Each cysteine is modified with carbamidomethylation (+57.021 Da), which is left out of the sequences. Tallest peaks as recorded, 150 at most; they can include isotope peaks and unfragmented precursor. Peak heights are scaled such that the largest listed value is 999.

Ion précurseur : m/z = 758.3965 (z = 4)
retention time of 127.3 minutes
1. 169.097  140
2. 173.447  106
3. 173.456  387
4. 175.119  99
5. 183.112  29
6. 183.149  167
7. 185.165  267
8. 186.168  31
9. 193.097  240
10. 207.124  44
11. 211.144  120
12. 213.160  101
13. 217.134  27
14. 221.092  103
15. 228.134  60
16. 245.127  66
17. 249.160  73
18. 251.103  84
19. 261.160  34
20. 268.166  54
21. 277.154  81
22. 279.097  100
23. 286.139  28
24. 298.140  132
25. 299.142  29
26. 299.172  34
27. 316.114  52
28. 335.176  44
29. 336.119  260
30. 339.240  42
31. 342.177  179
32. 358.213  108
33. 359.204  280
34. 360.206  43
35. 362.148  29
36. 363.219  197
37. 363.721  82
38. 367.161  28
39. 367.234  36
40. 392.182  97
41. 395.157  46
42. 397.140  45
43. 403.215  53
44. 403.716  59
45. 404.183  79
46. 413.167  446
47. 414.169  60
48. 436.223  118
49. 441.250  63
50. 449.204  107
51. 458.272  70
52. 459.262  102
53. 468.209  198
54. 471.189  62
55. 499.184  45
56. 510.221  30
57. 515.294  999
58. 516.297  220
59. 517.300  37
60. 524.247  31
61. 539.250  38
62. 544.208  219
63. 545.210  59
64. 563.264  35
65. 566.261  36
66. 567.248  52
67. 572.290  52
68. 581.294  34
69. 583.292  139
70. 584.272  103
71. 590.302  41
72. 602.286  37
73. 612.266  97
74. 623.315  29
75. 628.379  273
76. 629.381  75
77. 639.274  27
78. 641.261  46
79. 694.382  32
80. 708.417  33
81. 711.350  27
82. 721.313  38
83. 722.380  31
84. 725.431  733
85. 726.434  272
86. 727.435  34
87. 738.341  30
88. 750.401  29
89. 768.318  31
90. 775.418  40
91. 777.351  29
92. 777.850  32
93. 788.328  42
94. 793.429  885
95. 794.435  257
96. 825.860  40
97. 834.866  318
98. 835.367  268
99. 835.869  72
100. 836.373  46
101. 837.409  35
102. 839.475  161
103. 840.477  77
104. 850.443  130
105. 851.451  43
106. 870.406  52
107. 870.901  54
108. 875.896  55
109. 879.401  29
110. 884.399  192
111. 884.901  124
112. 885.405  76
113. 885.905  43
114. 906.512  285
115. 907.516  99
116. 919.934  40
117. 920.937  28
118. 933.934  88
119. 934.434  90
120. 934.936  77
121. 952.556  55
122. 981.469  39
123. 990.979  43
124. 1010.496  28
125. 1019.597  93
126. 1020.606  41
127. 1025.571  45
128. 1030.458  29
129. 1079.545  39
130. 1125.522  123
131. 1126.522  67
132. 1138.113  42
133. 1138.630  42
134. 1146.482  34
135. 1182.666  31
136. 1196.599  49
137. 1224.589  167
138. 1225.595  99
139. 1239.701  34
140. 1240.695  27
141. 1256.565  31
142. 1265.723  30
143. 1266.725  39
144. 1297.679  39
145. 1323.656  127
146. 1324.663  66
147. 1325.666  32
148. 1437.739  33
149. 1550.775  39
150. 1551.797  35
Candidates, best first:
* VLPAEDMPFLEDGTHLDVVLNPLGVPSR [fairly confident]
Error: +1.2 ppm
Explained intensity: 41%
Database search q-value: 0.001
Peak annotations: {"515.294": "y5", "725.431": "y7", "413.167": "internal PAED", "359.204": "y3", "628.379": "y6", "726.434": "y7 isotope", "185.165": "a2", "516.297": "y5 isotope", "544.208": "internal PAEDM", "363.219": "y7 2+", "342.177": "y3-NH3", "1224.589": "b11-H2O", "839.475": "y8", "298.140": "internal PAE", "358.213": "internal PFL", "213.160": "b2", "175.119": "y1", "1225.595": "b11-H2O isotope", "363.721": "y7 2+ isotope", "840.477": "y8 isotope", "629.381": "y6 isotope", "458.272": "y4", "245.127": "y2-NH3", "441.250": "y4-NH3", "414.169": "internal PAED isotope", "545.210": "internal PAEDM isotope", "952.556": "y9", "268.166": "internal PLG", "316.114": "internal AED", "641.261": "internal PAEDMP", "360.206": "y3 isotope", "1138.113": "y21 2+", "981.469": "b18-H2O 2+", "1266.725": "y12 isotope", "602.286": "internal PFLED", "517.300": "y5 2nd isotope", "367.234": "internal PLGV", "727.435": "y7 2nd isotope", "186.168": "a2 isotope", "1265.723": "y12", "299.142": "internal PAE isotope"}

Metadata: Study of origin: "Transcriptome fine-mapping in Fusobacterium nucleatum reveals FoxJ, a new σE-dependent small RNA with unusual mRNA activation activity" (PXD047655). The material is from Fusobacterium nucleatum subsp. nucleatum ATCC 23726. Recorded for this sample: strain: ATCC 23726; material: cells; genome: NZ_CP028109.1. Peptides were produced with trypsin as the protease. These are HCD spectra acquired on Orbitrap Fusion.